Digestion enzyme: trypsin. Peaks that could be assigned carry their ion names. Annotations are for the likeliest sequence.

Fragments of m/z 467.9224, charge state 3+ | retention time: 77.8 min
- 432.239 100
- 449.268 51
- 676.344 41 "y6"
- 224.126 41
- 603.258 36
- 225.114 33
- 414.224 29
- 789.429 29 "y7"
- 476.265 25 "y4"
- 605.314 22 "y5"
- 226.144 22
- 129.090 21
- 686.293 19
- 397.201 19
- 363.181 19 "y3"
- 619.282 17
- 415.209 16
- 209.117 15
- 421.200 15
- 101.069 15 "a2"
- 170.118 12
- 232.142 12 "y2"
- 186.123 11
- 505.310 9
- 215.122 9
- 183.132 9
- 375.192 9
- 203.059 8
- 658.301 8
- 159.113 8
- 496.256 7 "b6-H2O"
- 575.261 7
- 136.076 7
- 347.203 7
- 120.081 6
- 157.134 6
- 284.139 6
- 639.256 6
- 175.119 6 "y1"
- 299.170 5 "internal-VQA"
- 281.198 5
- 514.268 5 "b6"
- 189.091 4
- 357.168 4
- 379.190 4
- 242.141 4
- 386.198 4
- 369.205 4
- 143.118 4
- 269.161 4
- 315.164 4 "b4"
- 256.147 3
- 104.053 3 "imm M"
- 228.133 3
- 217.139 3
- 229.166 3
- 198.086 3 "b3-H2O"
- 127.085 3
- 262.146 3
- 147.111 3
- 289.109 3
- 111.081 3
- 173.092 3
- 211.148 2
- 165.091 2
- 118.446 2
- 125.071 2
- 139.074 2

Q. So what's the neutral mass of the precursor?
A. Result 1400.745 Da; calc: (m/z − 1.00728) × 3.

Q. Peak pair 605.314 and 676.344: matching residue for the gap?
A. Between the peaks lies a gap of 71.030, matching alanine (A), for which the residue mass is 71.037.

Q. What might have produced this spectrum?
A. GASVQAVLAELMGR (99%)

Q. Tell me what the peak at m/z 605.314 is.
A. For m/z 605.314, the assignment is y5: the last 5 residues (ELMGR), charge 1+.